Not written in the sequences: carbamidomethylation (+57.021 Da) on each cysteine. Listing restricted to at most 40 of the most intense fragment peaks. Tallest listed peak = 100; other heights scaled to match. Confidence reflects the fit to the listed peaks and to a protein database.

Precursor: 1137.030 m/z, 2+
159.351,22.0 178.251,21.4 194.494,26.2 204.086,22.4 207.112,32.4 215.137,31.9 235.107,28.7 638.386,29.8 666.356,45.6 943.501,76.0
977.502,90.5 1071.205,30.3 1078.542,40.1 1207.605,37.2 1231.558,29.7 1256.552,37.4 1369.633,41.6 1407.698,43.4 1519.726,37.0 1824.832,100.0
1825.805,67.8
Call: SFLTPCCSLETPVDSQLYR - 0.90
Explained intensity: 50%; Cleavages seen: 7 of 18; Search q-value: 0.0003; Protein's organism: Homo sapiens; Residues the ladder does not order: S1-F2, L3-T4, P5-C7, S8-L9, P12-D14, S15-R19
Interpreted peaks: 666.356 is y5, 977.502 is y8, 1078.542 is y9, 1207.605 is y10, 1407.698 is y12, 1824.832 is y15, 235.107 is b2, 207.112 is a2, 215.137 is int LT

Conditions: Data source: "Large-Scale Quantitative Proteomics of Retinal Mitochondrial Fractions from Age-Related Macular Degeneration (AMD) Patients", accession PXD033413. organism=Homo sapiens. Recorded for this sample: material: retinal pigment epithelium, organelle-enriched fraction; clinical group: no AMD (Minnesota Grading System stage 1). The proteins had been digested by trypsin. Instrument used: Orbitrap Fusion Lumos.